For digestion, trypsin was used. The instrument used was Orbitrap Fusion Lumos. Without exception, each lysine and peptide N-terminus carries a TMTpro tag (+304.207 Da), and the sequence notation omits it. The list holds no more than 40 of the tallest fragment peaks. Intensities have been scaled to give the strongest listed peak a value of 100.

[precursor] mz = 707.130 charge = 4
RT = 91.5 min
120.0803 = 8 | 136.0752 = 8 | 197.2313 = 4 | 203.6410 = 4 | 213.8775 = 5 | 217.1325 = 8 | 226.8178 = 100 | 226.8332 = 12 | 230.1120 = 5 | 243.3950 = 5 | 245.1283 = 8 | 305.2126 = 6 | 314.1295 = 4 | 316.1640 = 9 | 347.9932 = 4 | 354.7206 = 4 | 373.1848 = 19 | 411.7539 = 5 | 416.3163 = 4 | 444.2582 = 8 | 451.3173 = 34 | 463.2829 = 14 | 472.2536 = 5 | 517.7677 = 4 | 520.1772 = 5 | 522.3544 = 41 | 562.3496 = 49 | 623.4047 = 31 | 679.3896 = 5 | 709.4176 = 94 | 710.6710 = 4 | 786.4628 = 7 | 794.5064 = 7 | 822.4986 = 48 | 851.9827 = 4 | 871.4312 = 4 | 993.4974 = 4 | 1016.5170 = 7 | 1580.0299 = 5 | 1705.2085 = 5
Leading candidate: SAVFIPFAGVTQTWDDYTAK
Confidence: weak
Also possible: SAVFLPFAGVTQTWDDYTAK (very weak)
Leucine and isoleucine cannot be told apart here.
Measured neutral mass: 2824.491 Da
Labelled peaks, assuming the first: 120.0803: immonium F | 136.0752: immonium Y | 217.1325: internal PF-28 | 230.1120: internal TQ | 245.1283: internal PF | 305.2126: intact tag | 316.1640: internal PFA | 373.1848: internal PFAG | 451.3173: y1 | 463.2829: b2 | 472.2536: internal PFAGV | 522.3544: y2 | 562.3496: b3 | 623.4047: y3 | 709.4176: b4 | 786.4628: y4 | 794.5064: a5 | 822.4986: b5 | 871.4312: y13-18^2+ | 993.4974: y15-18^2+ | 1016.5170: y6